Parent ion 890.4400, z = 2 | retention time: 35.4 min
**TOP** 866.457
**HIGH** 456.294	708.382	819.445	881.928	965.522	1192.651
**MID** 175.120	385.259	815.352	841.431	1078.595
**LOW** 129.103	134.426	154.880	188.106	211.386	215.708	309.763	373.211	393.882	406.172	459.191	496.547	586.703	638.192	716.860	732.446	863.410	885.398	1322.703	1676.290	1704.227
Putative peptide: NTDQENLVGTHDAPIR
Confidence: high, 99%
Other contenders: none
Modifications: none; Formula: C73H118N24O28; Monoisotopic mass: 1778.8547 Da; Mass error: +6.0 ppm; Intensity explained: 68%; Bonds covered: 9 of 15; Source protein: Mitotic checkpoint protein BUB3 (BUB3, O43684); Species: Homo sapiens; Residues the ladder does not order: N1-Q4, G9-T10, H11-D12, P14-I15
Explained peaks: y1 +R (175.120) | y3 +PI (385.259) | y4 +A (456.294) | y6 +HD (708.382) | y8 +GT (866.457) | y9 +V (965.522) | y10 +L (1078.595) | y11 +N (1192.651) | b4 (459.191) | b7 +ENL (815.352) | y13-17^2 (716.860) | a2 (188.106) | prec-17^2 (881.928)

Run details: The specimen is from Homo sapiens. Fragmentation type: HCD.